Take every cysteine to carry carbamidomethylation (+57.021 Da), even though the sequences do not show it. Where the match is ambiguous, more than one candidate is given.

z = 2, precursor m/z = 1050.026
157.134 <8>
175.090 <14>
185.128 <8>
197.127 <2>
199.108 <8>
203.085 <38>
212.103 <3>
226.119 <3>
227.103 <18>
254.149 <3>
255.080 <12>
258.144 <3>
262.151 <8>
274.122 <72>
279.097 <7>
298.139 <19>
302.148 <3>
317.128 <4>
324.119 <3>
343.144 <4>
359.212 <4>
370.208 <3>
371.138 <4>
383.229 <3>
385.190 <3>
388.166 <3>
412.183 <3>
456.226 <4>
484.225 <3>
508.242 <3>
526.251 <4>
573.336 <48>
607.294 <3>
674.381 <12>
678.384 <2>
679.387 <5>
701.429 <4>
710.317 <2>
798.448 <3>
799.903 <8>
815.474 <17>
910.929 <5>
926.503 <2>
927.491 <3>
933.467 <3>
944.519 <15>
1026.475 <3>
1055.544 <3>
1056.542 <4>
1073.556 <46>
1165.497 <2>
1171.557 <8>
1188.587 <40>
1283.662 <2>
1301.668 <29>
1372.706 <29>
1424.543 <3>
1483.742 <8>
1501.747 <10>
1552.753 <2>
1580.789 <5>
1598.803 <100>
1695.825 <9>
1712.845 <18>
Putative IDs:
- MAALNPEAIDEENKPSTLR - 0.99
Modified residues: none
Molecular formula: C88H147N25O32S
Protein match: Peptidyl-prolyl cis-trans isomerase (FPR3, P38911)
Precursor neutral mass: 2098.037 Da
Peak annotations: 573.34: y5, 701.43: y6, 815.47: y7, 944.52: y8, 1073.56: y9, 1188.59: y10, 1301.67: y11, 1372.71: y12, 1501.75: y13, 1598.80: y14, 799.90: y14^2, 1712.85: y15, 203.09: b2, 274.12: b3, 798.45: y7-17, 926.50: y8-18, 927.49: y8-17, 1055.54: y9-18, 1056.54: y9-17, 1171.56: y10-17, 1283.66: y11-18, 1483.74: y13-18, 1580.79: y14-18, 1695.83: y15-17, 484.23: b5-17, 710.32: b7-17, 175.09: a2, 157.13: internal AL-28, 185.13: internal AL, 199.11: internal PE-28, 212.10: internal NP, 227.10: internal PE, 298.14: internal PEA, 370.21: internal AALN, 412.18: internal NPEA, 526.25: internal PEAID

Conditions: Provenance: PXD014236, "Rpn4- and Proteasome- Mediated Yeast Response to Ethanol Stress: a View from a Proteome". Sample from Saccharomyces cerevisiae. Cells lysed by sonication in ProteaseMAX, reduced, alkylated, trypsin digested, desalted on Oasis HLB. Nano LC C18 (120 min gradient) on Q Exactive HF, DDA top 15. Recorded for this sample: medium: YPD. Protease for the digest: trypsin. MS instrument: Q Exactive HF.